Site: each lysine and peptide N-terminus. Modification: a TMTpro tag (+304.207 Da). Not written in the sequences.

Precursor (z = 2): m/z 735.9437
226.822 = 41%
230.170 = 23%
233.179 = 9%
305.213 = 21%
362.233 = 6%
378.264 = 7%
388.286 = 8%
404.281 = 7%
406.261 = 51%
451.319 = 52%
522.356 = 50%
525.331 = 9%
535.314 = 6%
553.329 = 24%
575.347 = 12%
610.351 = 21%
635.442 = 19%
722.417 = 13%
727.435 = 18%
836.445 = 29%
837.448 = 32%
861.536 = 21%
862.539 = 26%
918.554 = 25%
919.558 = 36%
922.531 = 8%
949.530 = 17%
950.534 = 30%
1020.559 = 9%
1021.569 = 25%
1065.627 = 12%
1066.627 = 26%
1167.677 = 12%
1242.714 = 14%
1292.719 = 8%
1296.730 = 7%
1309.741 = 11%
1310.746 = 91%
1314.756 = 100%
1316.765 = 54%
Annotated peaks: 451.32 = y1 +K, 522.36 = y2 +A, 635.44 = y3 +I, 861.54 = y5 +PE, 918.55 = y6 +G, 1065.63 = y7 +F, 406.26 = b1 +T, 553.33 = b2 +F, 610.35 = b3 +G, 836.45 = b5 +PE, 949.53 = b6 +I, 1020.56 = b7 +A, 535.31 = b2-H2O, 378.26 = a1, 525.33 = a2, 727.44 = prec-NH3++, 305.21 = cleaved tag
Proposed peptide: TFGPEIAK
How sure: 99%
PTMs: only the fixed ones
Theoretical neutral mass: 1469.8739 Da
Precursor error: -0.7 ppm
From protein: Peptide deformylase (def, Q6MJL6)

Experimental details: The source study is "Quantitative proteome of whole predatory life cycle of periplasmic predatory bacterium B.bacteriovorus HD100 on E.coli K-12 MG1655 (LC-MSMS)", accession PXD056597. The biological material was derived from Bdellovibrio bacteriovorus HD100. Recorded for this sample: strain: HD100 and K-12 MG1655; material: cell pellet; genotype: wild type; medium: Ca/HEPES buffer. Proteins were cut into peptides with trypsin. The instrument used was Orbitrap Fusion Lumos.